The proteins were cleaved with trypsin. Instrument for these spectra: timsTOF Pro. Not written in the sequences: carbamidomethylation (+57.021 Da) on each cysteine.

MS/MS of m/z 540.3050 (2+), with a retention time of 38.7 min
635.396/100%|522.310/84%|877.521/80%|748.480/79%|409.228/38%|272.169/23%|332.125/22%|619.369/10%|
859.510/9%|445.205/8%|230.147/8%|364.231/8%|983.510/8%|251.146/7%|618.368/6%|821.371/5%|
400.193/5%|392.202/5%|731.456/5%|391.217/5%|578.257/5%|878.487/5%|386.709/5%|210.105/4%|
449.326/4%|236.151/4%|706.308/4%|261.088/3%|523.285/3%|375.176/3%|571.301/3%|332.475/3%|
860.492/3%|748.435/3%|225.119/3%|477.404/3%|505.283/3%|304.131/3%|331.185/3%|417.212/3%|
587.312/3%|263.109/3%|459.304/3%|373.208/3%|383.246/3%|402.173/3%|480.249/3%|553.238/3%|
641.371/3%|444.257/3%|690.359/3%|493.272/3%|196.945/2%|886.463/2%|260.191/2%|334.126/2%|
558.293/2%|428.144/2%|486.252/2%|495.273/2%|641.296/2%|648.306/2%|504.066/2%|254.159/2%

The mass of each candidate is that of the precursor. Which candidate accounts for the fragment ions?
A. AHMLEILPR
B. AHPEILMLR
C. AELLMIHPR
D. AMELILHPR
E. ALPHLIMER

D, i.e. AMELILHPR. Matches (b and y ions) = 1 for A, 1 for B, 4 for C, 9 for D and 1 for E.

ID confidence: secure
Ions assigned:
mz,ion
635.396,y5
522.310,y4
877.521,y7
748.480,y6
409.228,y3
272.169,y2
332.125,b3
859.510,y7-H2O
445.205,b4
364.231,ILH internal
251.146,LH internal
618.368,y5-NH3
392.202,y3-NH3
731.456,y6-NH3
391.217,y3-H2O
261.088,ME internal
860.492,y7-NH3
505.283,y4-NH3
304.131,a3
417.212,a4
558.293,b5
254.159,y2-H2O